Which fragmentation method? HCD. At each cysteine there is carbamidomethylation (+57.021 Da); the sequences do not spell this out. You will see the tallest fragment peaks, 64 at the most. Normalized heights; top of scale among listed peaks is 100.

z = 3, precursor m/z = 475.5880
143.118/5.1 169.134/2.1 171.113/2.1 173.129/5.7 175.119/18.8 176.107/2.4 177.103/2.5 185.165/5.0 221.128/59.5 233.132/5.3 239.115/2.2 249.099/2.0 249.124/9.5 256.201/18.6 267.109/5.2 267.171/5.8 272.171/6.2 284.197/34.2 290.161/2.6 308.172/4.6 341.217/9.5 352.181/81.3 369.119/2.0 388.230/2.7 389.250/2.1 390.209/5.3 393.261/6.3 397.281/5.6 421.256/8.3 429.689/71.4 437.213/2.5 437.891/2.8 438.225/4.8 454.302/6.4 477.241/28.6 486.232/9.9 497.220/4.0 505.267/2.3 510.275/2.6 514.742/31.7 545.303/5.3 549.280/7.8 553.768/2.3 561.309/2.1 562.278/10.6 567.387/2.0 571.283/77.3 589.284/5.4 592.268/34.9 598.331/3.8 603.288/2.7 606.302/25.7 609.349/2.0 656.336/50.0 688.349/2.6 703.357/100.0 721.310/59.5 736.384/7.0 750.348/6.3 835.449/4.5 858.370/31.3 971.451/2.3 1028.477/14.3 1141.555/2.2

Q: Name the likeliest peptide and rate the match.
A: [+42.0106]-LKLGIHEDSTNR (fairly confident); or LK[+42.0106]LGIHEDSTNR (doubtful)
The doubt is over which residue is modified.

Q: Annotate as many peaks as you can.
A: 143.118 (LG-28 internal); 171.113 (LG internal); 175.119 (y1); 239.115 (HE-28 internal); 249.099 (HE-18 internal); 256.201 (a2); 267.109 (HE internal); 267.171 (b2-17); 284.197 (b2); 308.172 (GIH internal); 390.209 (y3); 397.281 (b3); 421.256 (LGIH internal); 429.689 (y7^2+); 437.213 (GIHE internal); 454.302 (b4); 477.241 (y4); 486.232 (y8^2+); 514.742 (y9^2+); 562.278 (y10-18^2+); 567.387 (b5); 571.283 (y10^2+); 592.268 (y5); 721.310 (y6); 858.370 (y7); 971.451 (y8); 1028.477 (y9); 1141.555 (y10)

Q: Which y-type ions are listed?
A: y1, y3, y4, y5, y6, y7, y8, y9 and y10.

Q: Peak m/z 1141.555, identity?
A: That's y10 at m/z 1141.555, in other words the last 10 residues (LGIHEDSTNR), charge 1+.

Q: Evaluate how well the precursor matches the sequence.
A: Calc. m/z 475.5879, error +0.2 ppm.